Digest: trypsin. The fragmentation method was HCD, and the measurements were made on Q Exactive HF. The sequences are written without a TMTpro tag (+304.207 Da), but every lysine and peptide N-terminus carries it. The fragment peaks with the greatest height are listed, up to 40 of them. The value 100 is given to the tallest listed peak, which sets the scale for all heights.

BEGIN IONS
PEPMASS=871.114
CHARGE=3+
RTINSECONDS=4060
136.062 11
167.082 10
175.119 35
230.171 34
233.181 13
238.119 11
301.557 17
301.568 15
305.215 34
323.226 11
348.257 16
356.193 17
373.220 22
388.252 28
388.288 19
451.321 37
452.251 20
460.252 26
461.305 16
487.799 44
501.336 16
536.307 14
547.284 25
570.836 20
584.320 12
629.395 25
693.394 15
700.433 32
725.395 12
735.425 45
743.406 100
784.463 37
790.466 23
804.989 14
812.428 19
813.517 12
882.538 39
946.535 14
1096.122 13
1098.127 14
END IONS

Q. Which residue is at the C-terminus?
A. That is arginine (R).

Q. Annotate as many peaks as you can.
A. y1 at 175.119; cleaved tag at 305.215; y3-NH3 at 356.193; y3 at 373.220; b1 at 452.251; y4 at 460.252; b2-CH4SO at 501.336; y5 at 547.284; b3-CH4SO at 629.395; b3 at 693.394; b4-CH4SO at 700.433; y7-H2O at 725.395; y11-H3PO4²⁺ at 735.425; y7 at 743.406; y8-H3PO4 at 812.428; b5-CH4SO at 813.517; b6-H3PO4 at 946.535

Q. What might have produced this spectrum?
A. M[Oxidation]LQALS[Phospho]PKQS[Phospho]PVSSPTR
Match probability: 0.99

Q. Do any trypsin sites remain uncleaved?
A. The chain stayed uncut after K8, which makes 1.

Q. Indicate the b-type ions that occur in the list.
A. b1 and b3.

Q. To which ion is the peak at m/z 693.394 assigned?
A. The peak at m/z 693.394 is b3: the first 3 residues (MLQ), charge 1+.

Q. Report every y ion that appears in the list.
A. y1, y3, y4, y5 and y7.